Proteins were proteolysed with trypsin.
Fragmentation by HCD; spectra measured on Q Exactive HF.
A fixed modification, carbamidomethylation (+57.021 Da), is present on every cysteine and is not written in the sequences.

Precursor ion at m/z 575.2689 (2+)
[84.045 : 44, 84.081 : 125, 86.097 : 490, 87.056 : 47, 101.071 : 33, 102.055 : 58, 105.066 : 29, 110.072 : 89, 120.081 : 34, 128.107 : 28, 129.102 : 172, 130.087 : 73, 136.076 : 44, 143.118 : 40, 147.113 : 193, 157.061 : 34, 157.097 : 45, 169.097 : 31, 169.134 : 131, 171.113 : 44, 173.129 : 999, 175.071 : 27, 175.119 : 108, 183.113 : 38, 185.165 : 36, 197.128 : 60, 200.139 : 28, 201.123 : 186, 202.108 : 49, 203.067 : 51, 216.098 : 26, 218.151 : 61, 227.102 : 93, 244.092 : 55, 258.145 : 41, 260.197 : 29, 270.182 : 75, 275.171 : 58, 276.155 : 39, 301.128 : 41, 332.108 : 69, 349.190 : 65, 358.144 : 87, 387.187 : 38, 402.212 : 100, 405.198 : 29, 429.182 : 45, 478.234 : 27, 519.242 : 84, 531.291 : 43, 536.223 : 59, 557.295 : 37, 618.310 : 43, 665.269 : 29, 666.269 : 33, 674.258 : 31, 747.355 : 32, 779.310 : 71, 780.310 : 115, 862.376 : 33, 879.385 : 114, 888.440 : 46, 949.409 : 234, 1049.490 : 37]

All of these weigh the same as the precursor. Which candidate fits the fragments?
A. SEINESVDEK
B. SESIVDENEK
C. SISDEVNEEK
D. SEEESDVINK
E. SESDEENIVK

Which one? C, SISDEVNEEK. Matched b and y fragment ions: 2 for A, 3 for B, 9 for C, 1 for D and 1 for E.

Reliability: 0.99
Peaks accounted for: 147.113 is y(1) | 276.155 is y(2) | 405.198 is y(3) | 519.242 is y(4) | 618.310 is y(5) | 747.355 is y(6) | 862.376 is y(7) | 949.409 is y(8) | 201.123 is b(2) | 129.102 is y(1)-H2O | 130.087 is y(1)-NH3 | 258.145 is y(2)-H2O | 387.187 is y(3)-H2O | 183.113 is b(2)-H2O | 173.129 is a(2) | 175.071 is int SD-CO | 203.067 is int SD | 216.098 is int NE-CO | 244.092 is int NE | 332.108 is int SDE | 84.045 is immonium E-H2O | 84.081 is immonium K-NH3 | 86.097 is immonium L/I | 87.056 is immonium N | 102.055 is immonium E
Likely interfering peptide: VGIVNESNCR, 2+, precursor 574.28. Ions: 157.097 is b(2) | 175.119 is y(1) | 270.182 is b(3) | 536.223 is y(4) | 665.269 is y(5) | 779.310 is y(6)